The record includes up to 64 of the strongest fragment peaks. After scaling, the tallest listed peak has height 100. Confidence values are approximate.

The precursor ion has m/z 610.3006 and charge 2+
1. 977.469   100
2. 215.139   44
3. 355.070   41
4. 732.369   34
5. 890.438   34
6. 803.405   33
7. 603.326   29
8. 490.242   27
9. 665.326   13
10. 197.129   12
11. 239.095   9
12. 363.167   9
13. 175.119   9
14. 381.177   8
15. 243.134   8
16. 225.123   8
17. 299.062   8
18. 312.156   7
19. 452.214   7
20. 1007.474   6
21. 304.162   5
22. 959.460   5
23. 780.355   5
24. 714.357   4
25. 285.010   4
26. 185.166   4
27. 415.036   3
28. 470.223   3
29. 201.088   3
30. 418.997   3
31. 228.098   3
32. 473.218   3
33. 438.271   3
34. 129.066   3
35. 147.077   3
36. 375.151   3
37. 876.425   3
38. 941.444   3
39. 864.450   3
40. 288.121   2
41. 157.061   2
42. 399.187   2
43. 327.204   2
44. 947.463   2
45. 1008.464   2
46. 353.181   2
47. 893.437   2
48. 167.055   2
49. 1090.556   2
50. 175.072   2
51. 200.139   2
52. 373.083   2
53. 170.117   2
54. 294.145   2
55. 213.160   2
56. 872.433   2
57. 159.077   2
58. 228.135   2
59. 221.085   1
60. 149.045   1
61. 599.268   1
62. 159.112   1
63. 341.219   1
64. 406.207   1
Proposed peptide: ELSSAEIWER
Certainty: secure, 99%
Modifications: none
Calculated monoisotopic mass: 1218.5881 Da
Mass error: -1.2 ppm
Bonds covered: 9 of 9
Precursor neutral mass: 1218.587 Da
Stretches of unproven order: none
Fragment matches:
175.12 → y1 +R
304.16 → y2 +E
490.24 → y3 +W
603.33 → y4 +I
732.37 → y5 +E
803.41 → y6 +A
890.44 → y7 +S
977.47 → y8 +S
1090.56 → y9 +L
243.13 → b2 +EL
473.22 → y3-NH3
714.36 → y5-H2O
872.43 → y7-H2O
959.46 → y8-H2O
225.12 → b2-H2O
312.16 → b3-H2O
399.19 → b4-H2O
470.22 → b5-H2O
599.27 → b6-H2O
215.14 → a2
147.08 → internal-SS-CO
157.06 → internal-SS-H2O
159.08 → internal-SA
175.07 → internal-SS
201.09 → internal-AE
288.12 → internal-SAE
375.15 → internal-SSAE

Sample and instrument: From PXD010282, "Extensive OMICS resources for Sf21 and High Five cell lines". Species in the dataset: Spodoptera frugiperda and Trichoplusia ni. Recorded for this sample: strain: High Five; material: cells; extract: tryptic peptides, high pH reversed-phase prefractionated; method: MaxQuant Andromeda peak list, HCD FTMS. Proteins were digested with trypsin. These are deconvoluted peaks, so an ion of higher charge, the precursor included, can appear at its 1+ m/z.